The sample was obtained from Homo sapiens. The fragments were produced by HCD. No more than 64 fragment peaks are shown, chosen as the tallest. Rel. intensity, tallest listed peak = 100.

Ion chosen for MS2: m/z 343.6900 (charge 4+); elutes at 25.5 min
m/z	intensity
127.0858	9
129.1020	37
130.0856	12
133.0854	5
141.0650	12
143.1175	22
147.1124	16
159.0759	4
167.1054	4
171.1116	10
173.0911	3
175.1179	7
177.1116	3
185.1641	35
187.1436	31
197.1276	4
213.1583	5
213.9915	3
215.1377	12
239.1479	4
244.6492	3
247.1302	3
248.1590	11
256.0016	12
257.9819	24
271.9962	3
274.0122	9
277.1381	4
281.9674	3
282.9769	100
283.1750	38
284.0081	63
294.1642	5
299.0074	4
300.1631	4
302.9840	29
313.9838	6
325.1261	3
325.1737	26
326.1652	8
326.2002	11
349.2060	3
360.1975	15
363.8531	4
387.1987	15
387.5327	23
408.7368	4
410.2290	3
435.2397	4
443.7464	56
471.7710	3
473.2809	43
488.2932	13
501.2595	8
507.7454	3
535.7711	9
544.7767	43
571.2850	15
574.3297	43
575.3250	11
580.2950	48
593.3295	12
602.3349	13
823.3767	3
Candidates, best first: {"IVASDHRPFTTK": "99%"}
Modifications: none
Formula: C61H98N18O18
Intensity explained: 32%
Bonds covered: 8 of 11
Species: Homo sapiens
Matched peaks: 129.1020 is y1-H2O, 130.0856 is y1-NH3, 147.1124 is y1, 185.1641 is a2, 213.1583 is b2, 248.1590 is y2, 349.2060 is y3, 387.1987 is y10+++, 443.7464 is y7++, 501.2595 is y8++, 535.7711 is y9-H2O++, 544.7767 is y9++, 571.2850 is y10-H2O++, 580.2950 is y10++, 593.3295 is y5